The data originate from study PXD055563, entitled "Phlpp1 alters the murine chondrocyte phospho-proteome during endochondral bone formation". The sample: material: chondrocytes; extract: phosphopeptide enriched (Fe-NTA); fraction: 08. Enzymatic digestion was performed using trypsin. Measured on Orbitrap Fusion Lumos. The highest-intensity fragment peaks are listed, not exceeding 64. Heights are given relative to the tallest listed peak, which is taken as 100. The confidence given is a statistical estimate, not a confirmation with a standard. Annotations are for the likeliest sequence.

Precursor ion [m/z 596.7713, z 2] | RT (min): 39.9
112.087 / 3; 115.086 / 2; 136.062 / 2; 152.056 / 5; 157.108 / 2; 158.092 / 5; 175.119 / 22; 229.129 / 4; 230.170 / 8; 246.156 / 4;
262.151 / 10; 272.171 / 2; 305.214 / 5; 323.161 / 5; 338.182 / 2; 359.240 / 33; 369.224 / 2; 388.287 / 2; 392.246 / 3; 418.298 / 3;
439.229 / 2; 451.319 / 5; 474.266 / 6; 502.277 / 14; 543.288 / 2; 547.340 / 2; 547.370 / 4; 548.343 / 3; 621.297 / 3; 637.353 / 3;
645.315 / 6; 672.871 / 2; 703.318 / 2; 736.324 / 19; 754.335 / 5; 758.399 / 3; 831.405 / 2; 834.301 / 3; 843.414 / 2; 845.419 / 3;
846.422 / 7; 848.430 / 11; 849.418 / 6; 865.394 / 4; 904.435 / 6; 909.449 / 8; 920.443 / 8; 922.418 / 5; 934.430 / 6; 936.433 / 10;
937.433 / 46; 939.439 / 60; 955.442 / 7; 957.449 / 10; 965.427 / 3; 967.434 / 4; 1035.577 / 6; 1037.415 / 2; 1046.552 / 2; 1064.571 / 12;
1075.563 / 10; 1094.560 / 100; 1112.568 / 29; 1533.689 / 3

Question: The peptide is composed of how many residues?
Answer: 7 residues.

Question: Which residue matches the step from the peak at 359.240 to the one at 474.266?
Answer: Spacing 115.026 -> aspartate (D), residue mass 115.027.

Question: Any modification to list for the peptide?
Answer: Yes. The peptide carries the following: a TMTpro tag on the N-terminus, carbamidomethylation on C2 and phosphorylation on S3.

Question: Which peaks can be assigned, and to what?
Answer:
175.12  y(1)
246.16  y(2)
359.24  y(3)
474.27  y(4)
392.25  b(1)
834.30  b(4)
157.11  y(1)-H2O
158.09  y(1)-NH3
229.13  y(2)-NH3
543.29  y(5)-H3PO4
703.32  y(6)-H3PO4
621.30  b(3)-H3PO4
736.32  b(4)-H3PO4
920.44  b(6)-H3PO4
112.09  imm. R-NH3
305.21  whole tag

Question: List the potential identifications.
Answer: [TMTpro]-SC[Carbamidomethyl]S[Phospho]DLAR
Reliability: 98%

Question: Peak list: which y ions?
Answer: y1, y2, y3 and y4.

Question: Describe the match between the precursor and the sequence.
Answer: The calculated m/z is 596.7713, so the error is +0.1 ppm.